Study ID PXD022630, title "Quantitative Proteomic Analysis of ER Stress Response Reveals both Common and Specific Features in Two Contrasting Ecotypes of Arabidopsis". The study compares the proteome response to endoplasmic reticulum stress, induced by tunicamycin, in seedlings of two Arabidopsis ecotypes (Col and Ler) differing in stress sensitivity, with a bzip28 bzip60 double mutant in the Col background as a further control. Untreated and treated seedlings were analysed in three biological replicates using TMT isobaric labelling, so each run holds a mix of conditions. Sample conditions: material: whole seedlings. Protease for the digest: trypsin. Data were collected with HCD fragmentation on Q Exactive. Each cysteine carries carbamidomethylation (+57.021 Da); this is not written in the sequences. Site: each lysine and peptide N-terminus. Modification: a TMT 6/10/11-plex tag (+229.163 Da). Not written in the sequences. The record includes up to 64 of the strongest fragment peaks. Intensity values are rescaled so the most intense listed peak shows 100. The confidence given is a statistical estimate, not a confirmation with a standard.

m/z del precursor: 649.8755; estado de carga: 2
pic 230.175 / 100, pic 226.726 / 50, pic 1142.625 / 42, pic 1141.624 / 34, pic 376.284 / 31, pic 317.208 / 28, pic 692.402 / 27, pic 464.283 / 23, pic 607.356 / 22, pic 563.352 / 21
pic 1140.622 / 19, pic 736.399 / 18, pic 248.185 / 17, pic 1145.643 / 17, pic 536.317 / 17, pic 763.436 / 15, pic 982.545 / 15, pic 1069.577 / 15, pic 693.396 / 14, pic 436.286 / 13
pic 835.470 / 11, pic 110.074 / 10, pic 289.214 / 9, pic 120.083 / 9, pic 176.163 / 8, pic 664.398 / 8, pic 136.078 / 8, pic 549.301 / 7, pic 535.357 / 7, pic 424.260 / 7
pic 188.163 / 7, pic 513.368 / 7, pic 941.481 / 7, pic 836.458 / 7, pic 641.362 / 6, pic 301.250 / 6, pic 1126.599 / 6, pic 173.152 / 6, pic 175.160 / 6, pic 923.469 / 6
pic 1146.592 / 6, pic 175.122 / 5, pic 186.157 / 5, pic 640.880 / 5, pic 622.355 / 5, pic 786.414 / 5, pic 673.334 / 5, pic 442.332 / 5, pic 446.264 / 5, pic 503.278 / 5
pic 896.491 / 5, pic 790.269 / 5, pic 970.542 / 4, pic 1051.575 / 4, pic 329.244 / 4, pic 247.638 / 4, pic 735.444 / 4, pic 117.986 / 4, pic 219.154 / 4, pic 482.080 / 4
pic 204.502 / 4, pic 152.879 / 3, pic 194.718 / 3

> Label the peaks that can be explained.
376.284 -> y1 | 536.317 -> y2 | 607.356 -> y3 | 736.399 -> y4 | 835.470 -> y5 | 982.545 -> y6 | 317.208 -> b1 | 464.283 -> b2 | 563.352 -> b3 | 692.402 -> b4 | 763.436 -> b5 | 923.469 -> b6 | 446.264 -> b2-H2O | 289.214 -> a1 | 436.286 -> a2 | 535.357 -> a3 | 664.398 -> a4 | 735.444 -> a5 | 641.362 -> precursor-NH3 2+ | 120.083 -> immonium F | 230.175 -> tag ion | 693.396 -> b4 isotope

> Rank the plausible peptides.
SFVEACK
Confidence: 0.99

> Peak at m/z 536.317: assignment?
mz=536.317; ion=y2; description=the last 2 residues (CK), charge 1+

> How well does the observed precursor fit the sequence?
Calculated m/z 649.8626 implies an error of +19.9 ppm.

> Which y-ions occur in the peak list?
y1, y2, y3, y4, y5 and y6.

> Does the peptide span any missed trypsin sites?
No, none.